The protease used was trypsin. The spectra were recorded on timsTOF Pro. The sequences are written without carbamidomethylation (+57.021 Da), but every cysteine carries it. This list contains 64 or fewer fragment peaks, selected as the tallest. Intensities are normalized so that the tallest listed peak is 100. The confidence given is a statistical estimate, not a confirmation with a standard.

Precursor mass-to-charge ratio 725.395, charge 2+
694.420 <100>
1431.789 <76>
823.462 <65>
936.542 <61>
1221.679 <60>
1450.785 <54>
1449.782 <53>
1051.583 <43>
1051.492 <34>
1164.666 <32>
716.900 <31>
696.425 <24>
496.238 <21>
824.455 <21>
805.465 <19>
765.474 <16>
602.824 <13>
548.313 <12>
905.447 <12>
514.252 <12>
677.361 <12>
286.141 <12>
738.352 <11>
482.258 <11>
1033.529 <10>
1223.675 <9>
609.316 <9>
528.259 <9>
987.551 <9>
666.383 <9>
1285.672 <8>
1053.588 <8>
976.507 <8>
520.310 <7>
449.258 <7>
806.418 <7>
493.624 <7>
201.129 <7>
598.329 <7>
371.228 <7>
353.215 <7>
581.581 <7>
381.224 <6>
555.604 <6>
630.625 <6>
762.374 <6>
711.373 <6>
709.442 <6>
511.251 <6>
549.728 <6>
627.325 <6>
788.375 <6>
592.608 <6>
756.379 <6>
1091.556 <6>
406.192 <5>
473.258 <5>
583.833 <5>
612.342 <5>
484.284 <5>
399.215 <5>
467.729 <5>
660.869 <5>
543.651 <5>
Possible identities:
  EVGLDIEPLTHVK - 99%
Mods: none; Formula: C65H108N16O21; Calculated mass: 1448.7875 Da; Matched intensity: 58%; Cleavages seen: 9 of 12; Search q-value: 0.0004; Precursor neutral mass: 1448.775 Da
Fragment ions: 694.420 y6; 823.462 y7; 936.542 y8; 1221.679 y11; 1450.785 p isotope; 1449.782 p; 1051.583 y9; 1164.666 y10; 716.900 p-17^2+; 496.238 b5-18; 805.465 y7-18; 602.824 b11^2+; 548.313 int(PLTHV); 514.252 b5; 286.141 b3; 609.316 b6-18; 1285.672 b12-18; 627.325 b6; 756.379 b7; 484.284 y4; 660.869 y12^2+